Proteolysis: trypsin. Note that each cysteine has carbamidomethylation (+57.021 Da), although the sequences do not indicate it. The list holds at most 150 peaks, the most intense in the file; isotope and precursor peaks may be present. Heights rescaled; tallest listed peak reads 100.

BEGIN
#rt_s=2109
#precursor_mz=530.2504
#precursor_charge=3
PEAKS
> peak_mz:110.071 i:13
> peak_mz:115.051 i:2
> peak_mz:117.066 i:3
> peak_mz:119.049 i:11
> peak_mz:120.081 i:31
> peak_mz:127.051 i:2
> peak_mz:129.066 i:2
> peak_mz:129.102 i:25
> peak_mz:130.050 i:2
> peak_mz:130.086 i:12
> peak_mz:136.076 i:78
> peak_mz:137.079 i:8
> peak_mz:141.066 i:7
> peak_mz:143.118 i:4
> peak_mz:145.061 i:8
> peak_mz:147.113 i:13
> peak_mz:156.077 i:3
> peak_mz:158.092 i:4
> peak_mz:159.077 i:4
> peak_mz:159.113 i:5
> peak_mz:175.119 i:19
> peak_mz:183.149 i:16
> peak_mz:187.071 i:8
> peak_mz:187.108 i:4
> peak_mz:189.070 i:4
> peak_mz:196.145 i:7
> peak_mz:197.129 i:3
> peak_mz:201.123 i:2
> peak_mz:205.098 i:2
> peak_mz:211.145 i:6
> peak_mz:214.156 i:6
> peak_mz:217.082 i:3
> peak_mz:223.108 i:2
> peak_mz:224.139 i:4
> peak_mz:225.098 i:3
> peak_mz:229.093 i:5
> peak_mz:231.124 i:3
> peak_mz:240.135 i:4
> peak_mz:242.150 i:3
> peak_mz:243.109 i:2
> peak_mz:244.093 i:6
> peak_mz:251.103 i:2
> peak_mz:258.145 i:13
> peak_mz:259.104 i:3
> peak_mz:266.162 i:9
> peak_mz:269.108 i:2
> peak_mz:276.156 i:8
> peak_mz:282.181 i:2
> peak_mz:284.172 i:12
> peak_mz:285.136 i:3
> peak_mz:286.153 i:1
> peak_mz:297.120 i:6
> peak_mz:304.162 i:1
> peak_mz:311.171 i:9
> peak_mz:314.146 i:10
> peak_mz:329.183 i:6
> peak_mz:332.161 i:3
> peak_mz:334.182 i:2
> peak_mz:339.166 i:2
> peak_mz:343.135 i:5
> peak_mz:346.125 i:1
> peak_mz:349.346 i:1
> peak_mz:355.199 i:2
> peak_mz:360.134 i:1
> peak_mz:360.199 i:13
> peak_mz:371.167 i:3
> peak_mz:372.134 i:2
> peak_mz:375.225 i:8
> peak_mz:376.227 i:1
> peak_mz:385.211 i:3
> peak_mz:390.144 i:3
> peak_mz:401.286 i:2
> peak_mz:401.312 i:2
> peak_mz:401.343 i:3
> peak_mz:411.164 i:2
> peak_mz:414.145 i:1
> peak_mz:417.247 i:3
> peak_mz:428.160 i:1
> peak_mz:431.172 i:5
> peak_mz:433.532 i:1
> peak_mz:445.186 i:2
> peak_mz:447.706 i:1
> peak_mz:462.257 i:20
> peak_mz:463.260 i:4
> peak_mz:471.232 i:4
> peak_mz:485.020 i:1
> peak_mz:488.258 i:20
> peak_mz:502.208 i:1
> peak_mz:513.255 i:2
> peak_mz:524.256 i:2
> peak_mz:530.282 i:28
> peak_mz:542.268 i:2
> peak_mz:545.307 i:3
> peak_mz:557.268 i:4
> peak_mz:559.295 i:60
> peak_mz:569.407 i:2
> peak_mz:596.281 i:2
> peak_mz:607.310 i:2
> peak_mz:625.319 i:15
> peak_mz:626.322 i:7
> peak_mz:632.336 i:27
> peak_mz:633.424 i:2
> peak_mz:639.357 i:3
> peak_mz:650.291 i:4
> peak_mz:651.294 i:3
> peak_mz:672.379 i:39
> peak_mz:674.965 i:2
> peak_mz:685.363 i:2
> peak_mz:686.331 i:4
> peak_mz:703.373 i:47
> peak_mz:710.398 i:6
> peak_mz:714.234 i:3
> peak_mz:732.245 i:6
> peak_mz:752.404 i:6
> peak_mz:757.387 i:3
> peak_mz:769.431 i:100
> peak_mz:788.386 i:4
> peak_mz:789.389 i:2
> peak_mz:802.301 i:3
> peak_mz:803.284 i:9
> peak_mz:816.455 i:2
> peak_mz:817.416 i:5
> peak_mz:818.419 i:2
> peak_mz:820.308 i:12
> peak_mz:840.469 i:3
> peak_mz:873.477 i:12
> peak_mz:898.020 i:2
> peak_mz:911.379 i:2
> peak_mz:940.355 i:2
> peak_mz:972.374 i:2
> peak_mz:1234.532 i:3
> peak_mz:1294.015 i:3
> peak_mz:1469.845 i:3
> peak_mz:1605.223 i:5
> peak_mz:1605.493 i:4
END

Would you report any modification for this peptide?
No, none to report.

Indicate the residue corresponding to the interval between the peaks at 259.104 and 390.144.
Subtraction gives 131.040, which matches the residue mass of methionine (M) (131.040).

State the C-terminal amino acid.
That is arginine (R).

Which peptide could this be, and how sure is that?
1. SGGGMMGGNAPLAQGQR, 99%

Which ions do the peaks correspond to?
a2 = 117.07 | b2-H2O = 127.05 | b2 = 145.06 | y1-NH3 = 158.09 | y1 = 175.12 | internal GGN = 229.09 | internal GNA = 243.11 | b4 = 259.10 | internal APL = 282.18 | y2-NH3 = 286.15 | internal QGQ = 314.15 | internal MGGN = 360.13 | y3 = 360.20 | b5-H2O = 372.13 | b5 = 390.14 | y4-NH3 = 471.23 | y4 = 488.26 | y5-NH3 = 542.27 | y5 = 559.30 | y6 = 672.38 | b9-NH3 = 732.25 | y7-NH3 = 752.40 | y7 = 769.43 | b10-H2O = 802.30 | b10-NH3 = 803.28 | b10 = 820.31 | y8 = 840.47
Likely also present: KHHMMGETDEEYYSVEK (4+, m/z 528.98): y1 = 147.11 | b2 = 266.16 | y2 = 276.16 | y3 = 375.23 | y4 = 462.26 | y5 = 625.32 | y6 = 788.39